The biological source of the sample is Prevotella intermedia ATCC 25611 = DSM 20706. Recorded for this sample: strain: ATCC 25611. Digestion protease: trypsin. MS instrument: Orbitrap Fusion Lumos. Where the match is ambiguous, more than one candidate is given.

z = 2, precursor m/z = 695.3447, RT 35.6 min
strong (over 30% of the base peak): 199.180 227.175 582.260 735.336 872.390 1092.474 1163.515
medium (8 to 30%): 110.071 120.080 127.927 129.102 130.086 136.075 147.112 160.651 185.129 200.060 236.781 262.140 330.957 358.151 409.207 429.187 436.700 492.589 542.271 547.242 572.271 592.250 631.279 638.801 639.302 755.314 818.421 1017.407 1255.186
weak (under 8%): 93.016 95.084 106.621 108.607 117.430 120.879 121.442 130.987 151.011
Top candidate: LLAGYHYYFDK (0.99)
PTMs: none | Monoisotopic mass: 1388.6765 Da | Explained intensity: 74% | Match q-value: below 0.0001
Fragment ions: 110.071 imm. H, 120.080 imm. F, 129.102 y1-H2O, 130.086 y1-NH3, 136.075 imm. Y, 147.112 y1, 185.129 LA internal, 199.180 a2, 227.175 b2, 262.140 y2, 358.151 GYH internal, 409.207 y3, 429.187 AGYH internal, 436.700 y6++, 572.271 y4, 582.260 y9++, 638.801 y10++, 639.302 y10++ 13C, 735.336 y5, 818.421 b7, 872.390 y6, 1092.474 y8, 1163.515 y9